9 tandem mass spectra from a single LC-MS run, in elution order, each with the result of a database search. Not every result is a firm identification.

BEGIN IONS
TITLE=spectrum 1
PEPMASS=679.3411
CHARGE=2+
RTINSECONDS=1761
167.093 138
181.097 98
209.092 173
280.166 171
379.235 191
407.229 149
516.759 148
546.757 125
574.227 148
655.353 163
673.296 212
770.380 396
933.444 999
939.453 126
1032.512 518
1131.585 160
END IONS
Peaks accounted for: {"b2-H2O": 209.092, "b4-H2O": 407.229, "y8++": 516.759, "int YDTH[Carbamidomethyl]": 574.227, "y5": 655.353, "y6": 770.380, "y7": 933.444, "y8": 1032.512, "y9": 1131.585}
Top hit: EPVVYDTH[Carbamidomethyl]VNK, 70%

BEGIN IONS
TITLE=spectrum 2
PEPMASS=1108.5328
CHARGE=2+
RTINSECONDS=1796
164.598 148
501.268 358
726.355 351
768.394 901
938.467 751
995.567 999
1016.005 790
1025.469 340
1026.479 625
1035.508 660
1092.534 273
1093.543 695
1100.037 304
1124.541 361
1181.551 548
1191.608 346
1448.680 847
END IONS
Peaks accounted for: {"y5": 501.268, "b8": 726.355, "y8": 768.394, "y10": 938.467, "b11": 1025.469, "b23-H2O++": 1026.479, "y11": 1035.508, "y12": 1092.534, "precursor-NH3++": 1100.037, "b12": 1124.541, "b13": 1181.551, "y13": 1191.608, "b16": 1448.680}
Top hit: GETGPAGRP[Oxidation]GEVGPP[Oxidation]GPP[Oxidation]GPAGEK, 35%

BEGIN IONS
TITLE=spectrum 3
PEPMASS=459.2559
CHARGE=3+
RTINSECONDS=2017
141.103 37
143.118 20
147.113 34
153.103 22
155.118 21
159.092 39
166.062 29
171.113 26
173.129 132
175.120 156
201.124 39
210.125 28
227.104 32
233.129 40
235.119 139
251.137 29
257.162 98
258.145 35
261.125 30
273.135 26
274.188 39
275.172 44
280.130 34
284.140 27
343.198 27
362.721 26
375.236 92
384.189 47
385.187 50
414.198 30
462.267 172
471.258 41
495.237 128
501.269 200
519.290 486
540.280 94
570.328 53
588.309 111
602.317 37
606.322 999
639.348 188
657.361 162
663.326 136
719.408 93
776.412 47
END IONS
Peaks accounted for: {"int SI-CO": 173.129, "y1": 175.120, "int SI": 201.124, "y2-NH3": 257.162, "int ISG": 258.145, "y2": 274.188, "int VGVS": 343.198, "y3": 375.236, "y4": 462.267, "b4": 471.258, "b10++": 501.269, "y5": 519.290, "b5": 570.328, "y6-H2O": 588.309, "y6": 606.322, "b6-H2O": 639.348, "b6": 657.361, "y7": 719.408}
Top hit: [Carbamidomethyl]-KEVGVSISGSTVR, 50%

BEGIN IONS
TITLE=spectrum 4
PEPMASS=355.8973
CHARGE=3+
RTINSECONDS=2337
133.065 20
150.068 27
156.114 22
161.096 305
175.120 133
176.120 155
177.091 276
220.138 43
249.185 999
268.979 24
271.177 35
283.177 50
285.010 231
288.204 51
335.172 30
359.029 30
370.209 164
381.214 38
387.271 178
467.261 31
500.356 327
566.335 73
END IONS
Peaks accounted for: {"y1": 175.120, "y2-NH3": 271.177, "b2": 283.177, "y2": 288.204, "b3": 370.209, "int PSPV": 381.214, "y3": 387.271, "b4": 467.261, "y4": 500.356, "b5": 566.335}
Top hit: [Carbamidomethyl]-KPSPVLVLR, 60%; or K[Carbamidomethyl]PSPVLVLR, 10%
The site of the modification is ambiguous.

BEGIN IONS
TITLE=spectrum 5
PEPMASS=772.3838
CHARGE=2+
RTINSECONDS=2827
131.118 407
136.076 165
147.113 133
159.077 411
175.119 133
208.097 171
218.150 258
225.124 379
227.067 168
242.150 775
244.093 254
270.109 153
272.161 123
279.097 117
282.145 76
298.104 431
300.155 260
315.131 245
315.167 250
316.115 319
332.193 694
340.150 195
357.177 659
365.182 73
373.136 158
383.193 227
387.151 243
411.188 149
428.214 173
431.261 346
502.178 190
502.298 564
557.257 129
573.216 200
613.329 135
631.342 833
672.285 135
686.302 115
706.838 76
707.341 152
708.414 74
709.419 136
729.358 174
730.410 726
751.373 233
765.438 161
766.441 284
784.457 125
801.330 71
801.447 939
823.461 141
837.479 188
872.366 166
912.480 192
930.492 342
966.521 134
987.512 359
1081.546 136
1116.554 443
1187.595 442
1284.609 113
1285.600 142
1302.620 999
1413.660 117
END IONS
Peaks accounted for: {"y1": 147.113, "y2": 218.150, "b2-NH3": 225.124, "b2": 242.150, "int QD": 244.093, "int AVE-H2O": 282.145, "int EE[Carbamidomethyl]-H2O": 298.104, "int AVE": 300.155, "int QDA": 315.131, "y3-NH3": 315.167, "int EE[Carbamidomethyl]": 316.115, "y3": 332.193, "b3-NH3": 340.150, "b3": 357.177, "int AEE[Carbamidomethyl]": 387.151, "b4-NH3": 411.188, "b4": 428.214, "y4": 431.261, "int DAEE[Carbamidomethyl]": 502.178, "y5": 502.298, "b5": 557.257, "y6-H2O": 613.329, "y6": 631.342, "y13-H2O++": 706.838, "y7": 730.410, "y8": 801.447, "y9": 987.512, "y10": 1116.554, "y11": 1187.595, "y12-H2O": 1284.609, "y12-NH3": 1285.600, "y12": 1302.620, "y13-NH3": 1413.660}
Top hit: LQDAEE[Carbamidomethyl]AVEAVNAK, 50%; or LQDAE[Carbamidomethyl]EAVEAVNAK, 25%
The site of the modification is ambiguous.

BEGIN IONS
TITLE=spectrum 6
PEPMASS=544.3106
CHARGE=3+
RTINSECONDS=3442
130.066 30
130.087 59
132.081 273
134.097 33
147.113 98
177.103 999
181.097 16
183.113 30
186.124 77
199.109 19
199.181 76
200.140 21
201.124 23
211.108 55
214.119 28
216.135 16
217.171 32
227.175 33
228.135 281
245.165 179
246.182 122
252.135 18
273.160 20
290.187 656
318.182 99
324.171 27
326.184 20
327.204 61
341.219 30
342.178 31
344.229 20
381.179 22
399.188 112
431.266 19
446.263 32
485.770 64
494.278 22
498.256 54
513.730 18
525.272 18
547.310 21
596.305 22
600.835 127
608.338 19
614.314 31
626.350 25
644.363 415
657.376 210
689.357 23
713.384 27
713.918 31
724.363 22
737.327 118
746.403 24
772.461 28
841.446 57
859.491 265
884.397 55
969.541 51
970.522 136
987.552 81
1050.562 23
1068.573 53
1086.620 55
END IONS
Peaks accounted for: {"y1-NH3": 130.087, "y1": 147.113, "a1": 177.103, "int PT-H2O": 181.097, "int NV-CO": 186.124, "int PT": 199.109, "int IL-CO": 199.181, "int LN-CO": 200.140, "int NV": 214.119, "int SK": 216.135, "int IL": 227.175, "int LN": 228.135, "y2": 246.182, "a2": 290.187, "b2": 318.182, "int LNV": 327.204, "int ILN": 341.219, "int NVQ": 342.178, "int PTAE": 399.188, "b3": 431.266, "y4": 446.263, "b8-NH3++": 485.770, "int PTAEV": 498.256, "y5": 547.310, "y11++": 600.835, "y6-H2O": 626.350, "y6": 644.363, "y12++": 657.376, "y13++": 713.918, "y7": 772.461, "y8": 859.491, "y10": 1086.620}
Top hit: [Carbamidomethyl]-FILNVQSKPTAEVK, 85%
Share of listed intensity explained: 73%; Bond coverage: 11 of 13

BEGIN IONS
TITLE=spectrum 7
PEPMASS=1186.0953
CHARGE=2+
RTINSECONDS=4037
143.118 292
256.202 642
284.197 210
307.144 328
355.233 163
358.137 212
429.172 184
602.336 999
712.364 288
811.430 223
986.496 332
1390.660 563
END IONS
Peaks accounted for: {"a1": 143.118, "a2": 256.202, "b2": 284.197, "y2": 307.144, "b3": 355.233, "int QND": 358.137, "int AQND": 429.172, "y5": 602.336, "b6": 712.364, "b7": 811.430, "y9": 986.496, "y13": 1390.660}
Top hit: [Carbamidomethyl]-IIAQNDVGLSETSPASEPVVC[Carbamidomethyl]K, 40%

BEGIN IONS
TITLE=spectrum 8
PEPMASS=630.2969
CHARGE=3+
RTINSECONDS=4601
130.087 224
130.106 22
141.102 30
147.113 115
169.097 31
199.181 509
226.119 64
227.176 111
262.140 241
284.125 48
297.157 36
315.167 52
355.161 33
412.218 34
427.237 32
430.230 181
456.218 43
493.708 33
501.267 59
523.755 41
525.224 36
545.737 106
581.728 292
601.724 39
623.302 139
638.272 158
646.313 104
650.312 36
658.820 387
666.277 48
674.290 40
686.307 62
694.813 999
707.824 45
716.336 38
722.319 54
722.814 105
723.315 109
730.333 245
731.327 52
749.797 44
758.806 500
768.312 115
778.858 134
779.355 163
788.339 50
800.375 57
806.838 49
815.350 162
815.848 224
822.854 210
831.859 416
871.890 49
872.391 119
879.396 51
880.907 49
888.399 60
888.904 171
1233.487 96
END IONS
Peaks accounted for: {"y1-NH3": 130.087, "y1": 147.113, "a2": 199.181, "b2": 227.176, "y2": 262.140, "int PAD": 284.125, "y3-H2O": 315.167, "int APAD": 355.161, "y4-H2O": 412.218, "y4": 430.230, "y5": 501.267, "y14-H2O++": 722.319, "y14-NH3++": 722.814, "y14-NH3++ M+1": 723.315, "y14++": 731.327, "y15++": 788.339, "y16-H2O++": 822.854, "y16++": 831.859, "y17-H2O++": 879.396, "y17++": 888.399}
Top hit: LLSNLFANYAGADAPADK, carrying a calcium ion in place of two protons (+37.947 Da) at an undetermined site, 40%

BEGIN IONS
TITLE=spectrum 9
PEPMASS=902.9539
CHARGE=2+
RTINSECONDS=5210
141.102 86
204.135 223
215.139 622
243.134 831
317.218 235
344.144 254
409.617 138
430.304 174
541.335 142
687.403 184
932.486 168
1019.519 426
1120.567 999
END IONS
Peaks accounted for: none made
Top hit: none found

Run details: Taxon: Mus musculus. Laser microdissection of type I and II soleus fiber sarcoplasm; formic acid lysis, reduction/alkylation, tryptic digestion; ~200 ng peptides on UltiMate 3000 nano LC coupled to Q Exactive, label-free DDA; Mascot search, spectral counting. Experimental condition: material: soleus muscle fiber sarcoplasm, laser-microdissected; extract: tryptic digest. The peptides come from proteins digested with trypsin. Acquired on Q Exactive.